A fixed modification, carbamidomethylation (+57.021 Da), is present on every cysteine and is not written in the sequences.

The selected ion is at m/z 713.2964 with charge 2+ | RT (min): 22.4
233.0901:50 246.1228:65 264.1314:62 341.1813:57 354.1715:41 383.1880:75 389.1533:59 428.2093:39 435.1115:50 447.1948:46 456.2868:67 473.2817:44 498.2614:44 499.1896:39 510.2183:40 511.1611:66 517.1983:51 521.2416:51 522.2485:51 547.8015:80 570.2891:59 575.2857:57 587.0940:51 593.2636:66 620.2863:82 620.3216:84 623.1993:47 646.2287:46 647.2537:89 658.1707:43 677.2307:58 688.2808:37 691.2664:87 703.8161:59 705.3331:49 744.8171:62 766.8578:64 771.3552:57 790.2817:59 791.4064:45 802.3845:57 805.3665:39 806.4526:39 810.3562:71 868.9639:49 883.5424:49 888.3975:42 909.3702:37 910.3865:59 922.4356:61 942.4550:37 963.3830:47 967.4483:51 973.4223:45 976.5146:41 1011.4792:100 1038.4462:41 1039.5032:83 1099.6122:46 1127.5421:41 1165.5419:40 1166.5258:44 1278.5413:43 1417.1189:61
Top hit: DCIQCEVGW(+31.99)AR (prob. 30%)
Neutral mass: 1424.578 Da
Annotation:
389.1533 → b3
447.1948 → y3-NH3
499.1896 → b4-H2O
510.2183 → y8-H2O^2
517.1983 → b4
521.2416 → y4
620.3216 → y5
647.2537 → y10-NH3^2
677.2307 → b5
909.3702 → y7

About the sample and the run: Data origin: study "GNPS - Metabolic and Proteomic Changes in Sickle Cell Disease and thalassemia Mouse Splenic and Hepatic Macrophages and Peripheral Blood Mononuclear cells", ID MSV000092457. This one is from Mus musculus. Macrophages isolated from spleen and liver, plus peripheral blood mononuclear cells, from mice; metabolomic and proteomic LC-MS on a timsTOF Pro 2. Sample conditions: material: spleen macrophages; health: beta-thalassemia; genotype: Hbbth3/+ (heterozygous beta1/beta2 globin deletion). Protease: trypsin. Acquired on timsTOF Pro 2.